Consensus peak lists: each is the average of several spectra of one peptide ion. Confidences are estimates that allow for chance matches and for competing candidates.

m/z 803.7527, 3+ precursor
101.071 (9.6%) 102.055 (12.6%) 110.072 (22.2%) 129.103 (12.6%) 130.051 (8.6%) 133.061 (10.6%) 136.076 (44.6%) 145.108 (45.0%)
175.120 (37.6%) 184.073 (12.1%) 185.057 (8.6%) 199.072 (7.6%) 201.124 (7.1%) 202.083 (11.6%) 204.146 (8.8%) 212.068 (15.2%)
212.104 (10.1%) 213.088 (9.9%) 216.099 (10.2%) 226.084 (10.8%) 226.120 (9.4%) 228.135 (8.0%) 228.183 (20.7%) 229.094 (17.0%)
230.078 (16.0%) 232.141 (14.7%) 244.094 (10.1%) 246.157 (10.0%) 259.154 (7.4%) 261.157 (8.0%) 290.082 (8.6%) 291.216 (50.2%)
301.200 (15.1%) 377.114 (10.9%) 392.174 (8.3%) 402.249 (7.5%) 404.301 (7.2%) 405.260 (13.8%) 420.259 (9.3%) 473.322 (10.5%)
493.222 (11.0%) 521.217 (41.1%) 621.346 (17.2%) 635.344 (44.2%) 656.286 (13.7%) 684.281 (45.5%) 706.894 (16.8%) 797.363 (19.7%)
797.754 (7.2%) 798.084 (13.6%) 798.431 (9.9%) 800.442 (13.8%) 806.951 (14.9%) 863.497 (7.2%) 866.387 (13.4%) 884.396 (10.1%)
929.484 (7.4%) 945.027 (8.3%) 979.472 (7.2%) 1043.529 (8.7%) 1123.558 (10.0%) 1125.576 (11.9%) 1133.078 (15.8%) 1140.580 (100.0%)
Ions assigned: 175.120: y1 +R, 246.157: y2 +A, 800.442: y7, 929.484: y8 +E, 1043.529: y9 +N, 1140.580: y10 +P, 706.894: y11²⁺ +K(itraq4), 806.951: y13²⁺ +SL, 863.497: y14²⁺ +I, 945.027: y15²⁺ +Y, 232.141: b1 +(itraq4)-S, 392.174: b2 +C(cam), 521.217: b3 +E, 684.281: b4 +Y, 797.363: b5 +I, 884.396: b6 +S, 635.344: b8²⁺ +LK(itraq4), 1123.558: y10-NH3, 798.431: y13-NH3²⁺, 866.387: b6-H2O, 979.472: b7-H2O, 204.146: a1, 493.222: a3, 656.286: a4, 797.754: precursor-H2O³⁺, 798.084: precursor-NH3³⁺, 201.124: int. IS, 212.104: int. PN, 216.099: int. NE-CO, 226.084: int. NE-H2O, 228.135: int. NI, 229.094: int. NN, 244.094: int. NE, 290.082: int. C(cam)E, 473.322: int. SLK(itraq4), 102.055: imm E, 136.076: imm Y, 145.108: whole tag
Assignment: (itraq4)-SC(cam)EYISLK(itraq4)PNENNNIVAR (firm, 99%)
Modifications: an iTRAQ 4-plex tag on the N-terminus, carbamidomethylation on C2 and an iTRAQ 4-plex tag on K8; Explained intensity: 67%; Bond coverage: 13 of 17; Order not shown by the fragments: N12-V16

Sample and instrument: Sample: Plasmodium falciparum. MS/MS fragmentation: HCD.